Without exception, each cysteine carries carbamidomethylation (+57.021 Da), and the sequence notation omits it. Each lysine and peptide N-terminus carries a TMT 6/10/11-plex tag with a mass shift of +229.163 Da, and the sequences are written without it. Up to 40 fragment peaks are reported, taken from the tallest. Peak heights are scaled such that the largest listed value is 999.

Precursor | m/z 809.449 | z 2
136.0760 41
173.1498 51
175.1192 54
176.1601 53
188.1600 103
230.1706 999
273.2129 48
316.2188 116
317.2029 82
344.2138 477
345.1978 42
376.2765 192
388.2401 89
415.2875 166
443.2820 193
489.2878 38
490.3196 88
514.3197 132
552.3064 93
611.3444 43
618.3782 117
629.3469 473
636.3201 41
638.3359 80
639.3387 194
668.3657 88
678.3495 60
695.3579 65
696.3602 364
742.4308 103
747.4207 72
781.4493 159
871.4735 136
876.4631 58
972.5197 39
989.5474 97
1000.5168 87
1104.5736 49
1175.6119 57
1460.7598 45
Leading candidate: NVADLEEQNK
Estimated probability: 99%
Close rivals: none found
Modifications: only the fixed ones; Monoisotopic mass: 1616.8775 Da; Share of listed intensity explained: 67%; Bonds covered: 9 of 9; Neutral mass: 1616.883 Da; Residues whose order the peaks leave open: none
Ions assigned: 230.1706: tag ion | 316.2188: a1 | 344.2138: b1 | 376.2765: y1 | 415.2875: a2 | 443.2820: b2 | 490.3196: y2 | 514.3197: b3 | 618.3782: y3 | 629.3469: b4 | 742.4308: b5 | 747.4207: y4 | 871.4735: b6 | 876.4631: y5 | 972.5197: y6-NH3 | 989.5474: y6 | 1000.5168: b7 | 1104.5736: y7 | 1175.6119: y8

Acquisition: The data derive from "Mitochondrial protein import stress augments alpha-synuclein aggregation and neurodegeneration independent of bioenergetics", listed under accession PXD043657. Species of origin: Mus musculus. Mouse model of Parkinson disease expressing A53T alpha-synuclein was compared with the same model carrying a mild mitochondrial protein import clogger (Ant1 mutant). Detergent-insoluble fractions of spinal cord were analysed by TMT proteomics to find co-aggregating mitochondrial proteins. Digestion protease: trypsin. For these measurements the instrument was Orbitrap Fusion Lumos.